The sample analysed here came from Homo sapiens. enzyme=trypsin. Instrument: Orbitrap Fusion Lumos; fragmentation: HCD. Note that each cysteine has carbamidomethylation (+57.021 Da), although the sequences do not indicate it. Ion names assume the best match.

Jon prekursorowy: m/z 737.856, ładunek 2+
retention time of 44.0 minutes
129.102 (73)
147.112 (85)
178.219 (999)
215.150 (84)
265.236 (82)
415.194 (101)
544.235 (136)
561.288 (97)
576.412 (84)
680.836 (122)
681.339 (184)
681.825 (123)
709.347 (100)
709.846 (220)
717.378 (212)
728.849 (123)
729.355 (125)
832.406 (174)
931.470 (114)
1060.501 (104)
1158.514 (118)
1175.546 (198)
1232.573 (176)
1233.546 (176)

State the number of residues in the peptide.
It contains 13 residues.

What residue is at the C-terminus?
Lysine [K].

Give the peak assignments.
y7: 717.378
y11: 1175.546
y12: 1232.573
y8: 832.406
b4: 544.235
precursor-17^2: 729.355
precursor-18^2: 728.849
y9: 931.470
y10: 1060.501
b3: 415.194
y5: 561.288
y1: 147.112
a1: 215.150
y1-18: 129.102

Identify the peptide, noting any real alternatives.
* K[GG]GDEVDGVDEVAK (very high, 99%)